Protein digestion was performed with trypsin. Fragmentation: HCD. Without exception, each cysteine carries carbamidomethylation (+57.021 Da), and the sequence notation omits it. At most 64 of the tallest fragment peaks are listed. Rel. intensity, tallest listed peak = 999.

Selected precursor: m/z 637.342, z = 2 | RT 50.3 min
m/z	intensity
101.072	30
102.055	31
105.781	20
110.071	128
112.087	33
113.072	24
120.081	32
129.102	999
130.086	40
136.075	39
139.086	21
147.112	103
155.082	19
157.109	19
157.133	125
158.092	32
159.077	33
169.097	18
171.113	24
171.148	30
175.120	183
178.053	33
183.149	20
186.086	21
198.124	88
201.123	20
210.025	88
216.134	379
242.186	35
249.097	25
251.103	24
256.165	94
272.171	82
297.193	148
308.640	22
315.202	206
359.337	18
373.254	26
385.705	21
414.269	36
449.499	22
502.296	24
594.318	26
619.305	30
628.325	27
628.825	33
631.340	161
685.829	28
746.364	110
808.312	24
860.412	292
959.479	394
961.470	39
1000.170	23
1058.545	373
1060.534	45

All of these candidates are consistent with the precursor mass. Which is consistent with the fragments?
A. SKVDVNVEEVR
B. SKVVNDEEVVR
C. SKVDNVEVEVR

B, which is SKVVNDEEVVR.

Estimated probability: 99%
Peak identities:
175.12	y1
373.25	y3
502.30	y4
631.34	y5
746.36	y6
860.41	y7
959.48	y8
1058.55	y9
216.13	b2
315.20	b3
414.27	b4
157.11	y1-H2O
158.09	y1-NH3
198.12	b2-H2O
297.19	b3-H2O
628.33	precursor-H2O²⁺
628.83	precursor-NH3²⁺
102.06	immonium E
112.09	immonium R-NH3